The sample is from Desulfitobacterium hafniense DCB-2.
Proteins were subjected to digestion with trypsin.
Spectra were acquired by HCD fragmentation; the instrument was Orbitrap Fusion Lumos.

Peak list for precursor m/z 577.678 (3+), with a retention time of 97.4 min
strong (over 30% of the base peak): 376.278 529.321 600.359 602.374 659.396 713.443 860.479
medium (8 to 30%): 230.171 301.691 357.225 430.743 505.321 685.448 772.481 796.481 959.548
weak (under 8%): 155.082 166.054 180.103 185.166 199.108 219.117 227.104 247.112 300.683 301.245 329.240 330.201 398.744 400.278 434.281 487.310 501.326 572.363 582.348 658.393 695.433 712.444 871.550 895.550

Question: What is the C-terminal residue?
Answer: Lysine, written K.

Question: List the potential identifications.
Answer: [TMT6plex]-VAEAIM[Oxidation]VLGPEK[TMT6plex] [0.99]

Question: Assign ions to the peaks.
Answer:
155.082 internal-GP
199.108 internal-PE-CO
219.117 internal-M[Oxidation]V-CO
227.104 internal-PE
230.171 intact tag
247.112 internal-M[Oxidation]V
301.245 a1
301.691 y3++
329.240 b1
330.201 y4++
376.278 y1
400.278 b2
487.310 y2-H2O
501.326 a3
505.321 y2
529.321 b3
572.363 a4
582.348 b4-H2O
600.359 b4
602.374 y3
659.396 y4
685.448 a5
695.433 b5-H2O
713.443 b5
772.481 y5
796.481 b6-CH4SO
860.479 b6
871.550 y6
895.550 b7-CH4SO
959.548 b7

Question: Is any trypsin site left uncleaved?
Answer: No, none.

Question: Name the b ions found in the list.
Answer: b1, b2, b3, b4, b5, b6 and b7.